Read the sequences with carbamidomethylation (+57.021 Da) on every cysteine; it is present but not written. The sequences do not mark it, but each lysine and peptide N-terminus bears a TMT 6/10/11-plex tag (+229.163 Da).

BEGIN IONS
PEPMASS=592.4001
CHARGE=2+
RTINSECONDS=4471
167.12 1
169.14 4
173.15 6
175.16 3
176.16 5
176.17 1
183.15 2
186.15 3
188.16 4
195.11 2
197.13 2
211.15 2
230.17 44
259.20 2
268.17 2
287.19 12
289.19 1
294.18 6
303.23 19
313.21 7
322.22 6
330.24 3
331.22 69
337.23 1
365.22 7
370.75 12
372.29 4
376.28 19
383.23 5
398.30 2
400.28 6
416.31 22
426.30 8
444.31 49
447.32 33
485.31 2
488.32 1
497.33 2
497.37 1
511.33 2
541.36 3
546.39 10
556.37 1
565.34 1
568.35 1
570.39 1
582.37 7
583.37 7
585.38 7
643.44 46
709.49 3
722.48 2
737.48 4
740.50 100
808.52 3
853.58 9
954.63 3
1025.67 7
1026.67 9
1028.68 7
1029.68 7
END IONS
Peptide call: TLPPVAK (confidence 99%)
Error: +9.7 ppm | Intensity explained: 79% | Protein match: Iron-sulfur cluster binding protein (Dhaf_3260, B8G1M6) | Observed mass: 1182.786 Da | Order not fixed by the main ion series: none
Labelled peaks: 167.12 int PP-28, 169.14 int PV-28, 183.15 int LP-28, 195.11 int PP, 197.13 int PV, 211.15 int LP, 230.17 intact tag, 268.17 int PVA, 294.18 int PPV, 303.23 a1, 322.22 y4(2+), 331.22 b1, 365.22 int PPVA, 370.75 y5(2+), 376.28 y1, 416.31 a2, 426.30 b2-18, 444.31 b2, 447.32 y2, 541.36 b3, 546.39 y3, 643.44 y4, 709.49 a5, 737.48 b5, 740.50 y5, 808.52 b6, 853.58 y6

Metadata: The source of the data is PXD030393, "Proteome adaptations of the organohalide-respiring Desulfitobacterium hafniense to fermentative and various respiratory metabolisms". The sample originates from Desulfitobacterium hafniense DCB-2. Recorded for this sample: strain: DCB-2; material: cells; extract: OFF-Gel peptide fraction; fraction: 12. Proteolysis: trypsin. MS/MS on Orbitrap Fusion Lumos, fragmentation by HCD.